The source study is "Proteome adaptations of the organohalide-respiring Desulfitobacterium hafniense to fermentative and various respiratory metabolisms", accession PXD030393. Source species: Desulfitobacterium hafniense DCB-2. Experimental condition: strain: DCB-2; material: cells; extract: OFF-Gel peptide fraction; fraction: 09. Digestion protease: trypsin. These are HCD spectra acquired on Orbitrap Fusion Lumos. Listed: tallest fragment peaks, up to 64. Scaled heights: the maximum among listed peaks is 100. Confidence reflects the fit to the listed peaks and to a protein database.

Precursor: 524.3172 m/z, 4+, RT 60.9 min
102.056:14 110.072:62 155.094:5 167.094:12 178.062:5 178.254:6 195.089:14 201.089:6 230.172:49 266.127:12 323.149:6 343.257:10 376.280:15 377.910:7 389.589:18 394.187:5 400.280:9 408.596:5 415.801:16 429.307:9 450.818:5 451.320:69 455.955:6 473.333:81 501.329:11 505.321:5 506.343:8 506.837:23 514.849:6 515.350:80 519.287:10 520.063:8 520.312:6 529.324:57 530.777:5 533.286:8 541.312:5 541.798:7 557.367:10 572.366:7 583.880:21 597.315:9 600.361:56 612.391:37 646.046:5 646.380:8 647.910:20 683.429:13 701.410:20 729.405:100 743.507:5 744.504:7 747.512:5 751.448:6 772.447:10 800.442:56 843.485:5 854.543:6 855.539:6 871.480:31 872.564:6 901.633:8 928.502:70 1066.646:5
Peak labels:
| m/z | ion |
|---|---|
| 102.056 | immonium E |
| 110.072 | immonium H |
| 167.094 | internal GH-CO |
| 195.089 | internal GH |
| 201.089 | internal EA |
| 230.172 | cleaved tag |
| 266.127 | internal HQ |
| 323.149 | internal GHQ |
| 343.257 | b1 |
| 376.280 | y1 |
| 389.589 | y6 3+ |
| 394.187 | internal AGHQ |
| 400.280 | b2 |
| 408.596 | y7 3+ |
| 415.801 | y3 2+ |
| 429.307 | internal AK(+229.16) |
| 451.320 | y4 2+ |
| 455.955 | y9 3+ |
| 473.333 | y2 |
| 501.329 | a3 |
| 506.837 | y5-NH3 2+ |
| 515.350 | y5 2+ |
| 520.063 | parent-NH3 4+ |
| 520.312 | parent-NH3 4+ isotope |
| 529.324 | b3 |
| 533.286 | b9 2+ |
| 541.312 | b12 3+ |
| 557.367 | internal QAK(+229.16) |
| 572.366 | a4 |
| 583.880 | y6 2+ |
| 597.315 | b10 2+ |
| 600.361 | b4 |
| 612.391 | y7 2+ |
| 647.910 | y8 2+ |
| 683.429 | y9 2+ |
| 701.410 | a5 |
| 729.405 | b5 |
| 772.447 | a6 |
| 800.442 | b6 |
| 843.485 | a7 |
| 871.480 | b7 |
| 901.633 | y4 |
| 928.502 | b8 |
ID: (+229.16)-LGEAEAAGHQAK(+229.16)PK(+229.16), probability 0.99
Calculated mass: 2093.2202 Da; Error: +9.3 ppm; Intensity explained: 90%; Backbone bonds with an ion: 13 of 13; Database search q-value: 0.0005; Source protein: ABC transporter related (Dhaf_3220, B8G1I7); Protein's organism: Desulfitobacterium hafniense; Order taken from the database: none